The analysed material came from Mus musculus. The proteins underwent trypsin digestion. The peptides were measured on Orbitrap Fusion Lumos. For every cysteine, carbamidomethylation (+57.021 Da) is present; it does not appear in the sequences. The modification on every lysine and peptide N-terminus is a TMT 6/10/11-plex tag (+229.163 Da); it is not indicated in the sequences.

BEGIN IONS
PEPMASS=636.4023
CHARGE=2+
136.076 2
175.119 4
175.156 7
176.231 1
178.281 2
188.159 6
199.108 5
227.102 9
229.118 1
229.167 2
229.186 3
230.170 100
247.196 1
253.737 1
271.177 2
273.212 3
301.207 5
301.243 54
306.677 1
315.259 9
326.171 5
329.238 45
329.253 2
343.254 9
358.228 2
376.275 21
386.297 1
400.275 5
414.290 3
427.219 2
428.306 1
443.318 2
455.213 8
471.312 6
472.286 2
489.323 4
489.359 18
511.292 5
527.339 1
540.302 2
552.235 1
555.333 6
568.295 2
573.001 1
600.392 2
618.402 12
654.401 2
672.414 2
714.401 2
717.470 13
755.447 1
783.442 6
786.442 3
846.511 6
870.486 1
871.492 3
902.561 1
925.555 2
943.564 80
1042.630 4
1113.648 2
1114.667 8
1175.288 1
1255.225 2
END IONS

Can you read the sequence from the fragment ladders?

Precursor m/z 636.4023 at 2+ works out to 1270.790 Da neutral mass.

Here is the y series, read from the C-terminus and starting from water plus a proton (19.018):
y1 376.275: +357.257 = K(+229.16)
y2 489.359: +113.084 = L/I
y3 618.402: +129.043 = E
y4 717.470: +99.068 = V
y5 846.511: +129.041 = E
y6 943.564: +97.053 = P
Last y ion to whole peptide (MH+): 328.23 = V with the terminal +229.16

b fragments, read from the N-terminus, starting with one proton (1.007):
b1 329.238: +328.231 = V with the terminal +229.16
b3 555.333: +226.095 = a gap consistent with E + P
b4 654.401: +99.068 = V
b5 783.442: +129.041 = E
Spacing between the final b ion and MH+ minus water: 470.34 = a gap consistent with K(+229.16) + L/I

The matched peptide reads VPEVELK and has a calculated mass of 1270.790 Da. The ladders do not distinguish L from I.

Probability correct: 0.99
Peak identities: 199.108 int PE-CO, 227.102 int PE, 229.118 int EV, 230.170 tag ion, 301.243 a(1), 326.171 int PEV, 329.238 b(1), 376.275 y(1), 455.213 int PEVE, 472.286 y(6)(2+), 489.359 y(2), 527.339 a(3), 555.333 b(3), 568.295 int PEVEL, 600.392 y(3)-H2O, 618.402 y(3), 654.401 b(4), 717.470 y(4), 755.447 a(5), 783.442 b(5), 846.511 y(5), 925.555 y(6)-H2O, 943.564 y(6)